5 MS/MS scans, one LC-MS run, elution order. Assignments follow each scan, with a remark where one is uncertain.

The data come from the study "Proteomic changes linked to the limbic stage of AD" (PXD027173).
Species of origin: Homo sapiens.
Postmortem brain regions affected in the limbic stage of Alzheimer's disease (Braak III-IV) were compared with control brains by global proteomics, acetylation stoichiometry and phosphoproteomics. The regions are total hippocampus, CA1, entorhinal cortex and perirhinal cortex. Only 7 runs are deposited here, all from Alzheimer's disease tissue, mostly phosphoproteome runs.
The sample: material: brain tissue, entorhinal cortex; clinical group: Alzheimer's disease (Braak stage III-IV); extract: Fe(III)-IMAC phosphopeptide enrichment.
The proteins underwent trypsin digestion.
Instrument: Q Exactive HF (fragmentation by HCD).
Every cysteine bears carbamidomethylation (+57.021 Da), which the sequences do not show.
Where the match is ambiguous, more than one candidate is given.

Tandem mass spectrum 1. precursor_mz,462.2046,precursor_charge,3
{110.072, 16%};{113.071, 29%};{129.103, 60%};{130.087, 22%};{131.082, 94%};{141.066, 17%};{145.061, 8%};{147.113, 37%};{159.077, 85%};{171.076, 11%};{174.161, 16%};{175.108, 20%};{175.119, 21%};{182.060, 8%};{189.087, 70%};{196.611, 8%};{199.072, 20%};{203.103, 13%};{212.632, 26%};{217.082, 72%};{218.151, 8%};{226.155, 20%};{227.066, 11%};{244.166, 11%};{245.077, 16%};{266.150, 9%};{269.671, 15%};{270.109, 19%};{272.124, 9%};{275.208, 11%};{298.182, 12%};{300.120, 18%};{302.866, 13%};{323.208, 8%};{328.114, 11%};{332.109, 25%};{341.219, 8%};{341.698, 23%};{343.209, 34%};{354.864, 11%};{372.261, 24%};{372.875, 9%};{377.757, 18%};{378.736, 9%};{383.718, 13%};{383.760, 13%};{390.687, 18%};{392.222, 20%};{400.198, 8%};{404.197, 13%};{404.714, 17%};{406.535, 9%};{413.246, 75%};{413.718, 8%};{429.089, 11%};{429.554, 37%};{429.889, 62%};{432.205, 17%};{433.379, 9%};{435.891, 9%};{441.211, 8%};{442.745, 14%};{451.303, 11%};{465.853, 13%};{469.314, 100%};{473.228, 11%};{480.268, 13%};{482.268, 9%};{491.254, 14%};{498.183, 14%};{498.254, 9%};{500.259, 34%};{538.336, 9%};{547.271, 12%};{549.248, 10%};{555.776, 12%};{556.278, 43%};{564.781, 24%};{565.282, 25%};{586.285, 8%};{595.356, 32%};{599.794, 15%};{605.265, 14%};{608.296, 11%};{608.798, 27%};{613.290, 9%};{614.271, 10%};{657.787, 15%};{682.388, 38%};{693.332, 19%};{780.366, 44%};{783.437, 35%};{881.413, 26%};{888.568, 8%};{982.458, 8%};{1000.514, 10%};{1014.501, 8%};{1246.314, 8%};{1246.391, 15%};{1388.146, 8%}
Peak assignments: y4 at 469.314, a2 at 131.082, b2 at 159.077, SE internal at 217.082, TS internal at 189.087, y1-H2O at 129.103, y7 at 780.366, y7-H3PO4 at 682.388, y1 at 147.113, y8-H3PO4 at 783.437, y10-H3PO4 2+ at 500.259, y6-H3PO4 at 595.356, y8 at 881.413, SED internal at 332.109, y11-H3PO4 2+ M+1 at 565.282, y3 at 372.261, y11-H3PO4 2+ at 564.781, y7-H3PO4 2+ at 341.698, y1-NH3 at 130.087, TT-CO internal at 175.108, PK internal at 226.155, y8-H3PO4 2+ at 392.222, SE-H2O internal at 199.072, y6 at 693.332, b3-H2O at 270.109, y7 2+ at 390.687, b2-H2O at 141.066, y8-H2O 2+ at 432.205, ED internal at 245.077, y5-H3PO4 2+ at 269.671, y9-H3PO4 2+ at 442.745, TT internal at 203.103, y6-H3PO4 2+ at 298.182, ED-H2O internal at 227.066, y12-H3PO4 2+ at 608.296, y4-H2O at 451.303, TS-H2O internal at 171.076, y2 at 275.208, y10 2+ at 549.248, y5-H3PO4 at 538.336, y9 at 982.458, y8 2+ at 441.211, PPK internal at 323.208, SG internal at 145.061
Plausible peptides: {"ASEDTTSGS[Phospho]PPKK": "confident, 99%"}

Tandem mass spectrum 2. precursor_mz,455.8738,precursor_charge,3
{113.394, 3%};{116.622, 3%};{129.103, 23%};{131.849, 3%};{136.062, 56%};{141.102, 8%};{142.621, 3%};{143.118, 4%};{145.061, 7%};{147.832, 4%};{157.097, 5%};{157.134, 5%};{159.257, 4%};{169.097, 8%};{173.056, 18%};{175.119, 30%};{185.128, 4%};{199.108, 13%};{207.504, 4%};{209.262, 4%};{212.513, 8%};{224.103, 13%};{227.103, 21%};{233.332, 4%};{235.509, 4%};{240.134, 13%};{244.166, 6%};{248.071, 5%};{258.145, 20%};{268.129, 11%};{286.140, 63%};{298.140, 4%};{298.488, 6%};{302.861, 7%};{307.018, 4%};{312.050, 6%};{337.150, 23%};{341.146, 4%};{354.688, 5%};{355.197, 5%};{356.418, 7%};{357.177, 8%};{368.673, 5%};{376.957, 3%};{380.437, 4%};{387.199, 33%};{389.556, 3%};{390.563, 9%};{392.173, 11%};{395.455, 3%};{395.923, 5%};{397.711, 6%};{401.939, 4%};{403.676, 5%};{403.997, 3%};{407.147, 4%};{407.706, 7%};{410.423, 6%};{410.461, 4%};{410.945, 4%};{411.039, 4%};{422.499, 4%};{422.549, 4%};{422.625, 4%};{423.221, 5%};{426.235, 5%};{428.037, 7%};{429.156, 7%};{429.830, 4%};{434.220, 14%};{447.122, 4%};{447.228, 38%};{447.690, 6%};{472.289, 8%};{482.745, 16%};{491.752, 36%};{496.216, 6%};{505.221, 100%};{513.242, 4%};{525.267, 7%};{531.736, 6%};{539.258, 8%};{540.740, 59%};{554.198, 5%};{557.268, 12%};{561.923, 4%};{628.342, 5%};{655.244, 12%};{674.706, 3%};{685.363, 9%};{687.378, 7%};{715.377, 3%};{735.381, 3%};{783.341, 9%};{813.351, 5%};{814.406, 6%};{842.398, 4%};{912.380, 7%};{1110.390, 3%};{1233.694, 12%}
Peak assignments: y8 2+ at 505.221, b3 at 286.140, y9 2+ at 540.740, y9-H3PO4 2+ at 491.752, y3 at 387.199, y1 at 175.119, PE internal at 227.103, a3 at 258.145, b2 at 173.056, PE-CO internal at 199.108, y5-H3PO4 at 557.268, y5 at 655.244, y6 2+ at 392.173, b3-H2O at 268.129, y6-H3PO4 at 685.363, y6 at 783.341, AP-CO internal at 141.102, b4 at 357.177, AP internal at 169.097, a2 at 145.061, y7 at 912.380, y7-H3PO4 2+ at 407.706, y7-H3PO4 at 814.406, y9-H2O 2+ at 531.736, y7-H2O 2+ at 447.690, y8-H2O 2+ at 496.216, y4 at 554.198, PEK internal at 355.197, LA-CO internal at 157.134, APEK internal at 426.235, LA internal at 185.128, APE internal at 298.140
Plausible peptides: {"DGLAPEKTS[Phospho]PDR": "confident, 98%"}

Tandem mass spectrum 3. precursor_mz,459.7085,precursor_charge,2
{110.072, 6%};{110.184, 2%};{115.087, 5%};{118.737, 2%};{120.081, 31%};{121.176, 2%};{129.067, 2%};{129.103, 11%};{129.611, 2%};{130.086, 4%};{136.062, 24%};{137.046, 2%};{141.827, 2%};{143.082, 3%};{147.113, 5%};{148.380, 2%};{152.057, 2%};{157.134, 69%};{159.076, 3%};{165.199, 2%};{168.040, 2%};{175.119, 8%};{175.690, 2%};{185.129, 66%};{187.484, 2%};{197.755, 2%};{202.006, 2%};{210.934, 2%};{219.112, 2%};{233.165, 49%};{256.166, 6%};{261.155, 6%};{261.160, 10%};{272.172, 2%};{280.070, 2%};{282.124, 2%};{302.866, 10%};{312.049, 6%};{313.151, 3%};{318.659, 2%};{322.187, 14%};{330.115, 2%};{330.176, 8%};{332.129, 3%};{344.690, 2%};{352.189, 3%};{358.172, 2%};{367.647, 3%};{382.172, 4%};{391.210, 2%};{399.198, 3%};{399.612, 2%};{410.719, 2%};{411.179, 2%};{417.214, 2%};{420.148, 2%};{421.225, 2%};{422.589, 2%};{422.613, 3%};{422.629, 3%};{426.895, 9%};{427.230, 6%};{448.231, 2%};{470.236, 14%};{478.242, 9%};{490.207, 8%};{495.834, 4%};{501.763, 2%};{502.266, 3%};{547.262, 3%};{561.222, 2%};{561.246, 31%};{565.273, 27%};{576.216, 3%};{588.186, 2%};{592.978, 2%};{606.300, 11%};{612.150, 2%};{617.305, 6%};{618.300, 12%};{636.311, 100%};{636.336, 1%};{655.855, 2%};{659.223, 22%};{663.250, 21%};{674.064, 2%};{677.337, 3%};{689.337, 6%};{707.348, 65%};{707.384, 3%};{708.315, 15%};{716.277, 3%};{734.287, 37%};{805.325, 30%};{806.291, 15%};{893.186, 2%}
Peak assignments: y6-H3PO4 at 636.311, a2 at 157.134, b2 at 185.129, y7-H3PO4 at 707.348, y6 at 734.287, F immonium at 120.081, y7 at 805.325, y5-H3PO4 at 565.273, y5 at 663.250, y2 at 322.187, y4-H3PO4 at 478.242, y1 at 175.119, b3 at 256.166, AA-CO internal at 115.087, AA internal at 143.082, y6 2+ at 367.647, y6-H2O at 716.277, y4 at 576.216, AS internal at 159.076, y5 2+ at 332.129, precursor-H3PO4 2+ at 410.719, y3-H3PO4 at 391.210, y6-H3PO4 2+ at 318.659
Plausible peptides: {"IAASSS[Phospho]FR": "possible, 60%", "IAASS[Phospho]SFR": "unlikely, 35%"}

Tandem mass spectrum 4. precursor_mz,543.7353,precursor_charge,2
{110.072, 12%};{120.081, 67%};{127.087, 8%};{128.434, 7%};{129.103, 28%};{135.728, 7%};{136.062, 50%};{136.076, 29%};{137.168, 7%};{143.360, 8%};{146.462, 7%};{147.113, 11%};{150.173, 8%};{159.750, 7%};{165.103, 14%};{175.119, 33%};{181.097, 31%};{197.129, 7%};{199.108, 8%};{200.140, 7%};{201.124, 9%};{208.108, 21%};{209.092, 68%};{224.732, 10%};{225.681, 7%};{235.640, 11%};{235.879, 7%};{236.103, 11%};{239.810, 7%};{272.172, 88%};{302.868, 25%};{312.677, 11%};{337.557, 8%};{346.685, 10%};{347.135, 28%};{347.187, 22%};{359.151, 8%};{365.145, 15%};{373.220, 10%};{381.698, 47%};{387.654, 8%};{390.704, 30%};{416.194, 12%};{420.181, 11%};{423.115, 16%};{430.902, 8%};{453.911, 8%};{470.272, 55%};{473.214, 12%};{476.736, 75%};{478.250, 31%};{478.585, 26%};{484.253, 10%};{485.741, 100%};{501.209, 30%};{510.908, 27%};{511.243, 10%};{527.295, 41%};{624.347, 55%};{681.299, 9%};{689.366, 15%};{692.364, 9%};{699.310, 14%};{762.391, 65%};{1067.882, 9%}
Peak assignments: y2 at 272.172, b2 at 209.092, y6 at 624.347, y4 at 470.272, y5 at 527.295, y1 at 175.119, a2 at 181.097, y8-H3PO4 2+ at 390.704, y7-H3PO4 2+ at 347.187, b4-H3PO4 at 365.145, y6 2+ at 312.677, y3 at 373.220
Plausible peptides: {"[Gln->pyro-Glu]-QPSS[Phospho]PGPTPR": "confident, 98%"}

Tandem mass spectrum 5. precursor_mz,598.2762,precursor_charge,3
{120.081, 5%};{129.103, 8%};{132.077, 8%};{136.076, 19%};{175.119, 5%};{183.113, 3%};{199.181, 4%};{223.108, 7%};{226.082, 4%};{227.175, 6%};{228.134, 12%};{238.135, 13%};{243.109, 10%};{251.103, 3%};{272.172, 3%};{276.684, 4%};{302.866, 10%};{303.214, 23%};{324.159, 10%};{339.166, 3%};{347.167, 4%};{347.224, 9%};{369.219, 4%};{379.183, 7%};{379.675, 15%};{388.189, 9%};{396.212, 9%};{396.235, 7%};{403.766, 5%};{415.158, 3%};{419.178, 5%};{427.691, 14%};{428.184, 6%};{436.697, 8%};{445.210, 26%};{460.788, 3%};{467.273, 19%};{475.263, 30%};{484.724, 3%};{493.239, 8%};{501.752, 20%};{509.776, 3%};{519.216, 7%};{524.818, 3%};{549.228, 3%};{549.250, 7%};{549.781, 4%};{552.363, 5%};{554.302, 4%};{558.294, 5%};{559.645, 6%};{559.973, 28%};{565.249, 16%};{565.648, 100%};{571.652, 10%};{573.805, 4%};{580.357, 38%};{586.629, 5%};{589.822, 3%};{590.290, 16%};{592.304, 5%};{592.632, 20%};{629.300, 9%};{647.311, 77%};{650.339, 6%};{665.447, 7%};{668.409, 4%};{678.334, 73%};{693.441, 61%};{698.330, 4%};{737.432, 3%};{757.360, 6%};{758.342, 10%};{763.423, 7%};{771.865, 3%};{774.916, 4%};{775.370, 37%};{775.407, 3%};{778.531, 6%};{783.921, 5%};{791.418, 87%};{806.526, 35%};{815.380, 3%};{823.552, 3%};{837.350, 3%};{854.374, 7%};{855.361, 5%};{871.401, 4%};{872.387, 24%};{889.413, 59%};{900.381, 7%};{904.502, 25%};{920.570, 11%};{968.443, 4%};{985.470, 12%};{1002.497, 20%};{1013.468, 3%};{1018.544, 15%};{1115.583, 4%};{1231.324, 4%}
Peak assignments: Y immonium at 136.076, y10 2+ at 590.290, a2 at 223.108, y1 at 175.119, F immonium at 120.081, y12 2+ at 698.330, y6 at 668.409, y7-H3PO4 2+ at 369.219, y14 2+ at 815.380, y13 2+ at 771.865, y2 at 272.172, b2 at 251.103, y7-H3PO4 at 737.432
Plausible peptides: {"YSFSEDTKS[Phospho]PLSVPR": "probable, 85%"}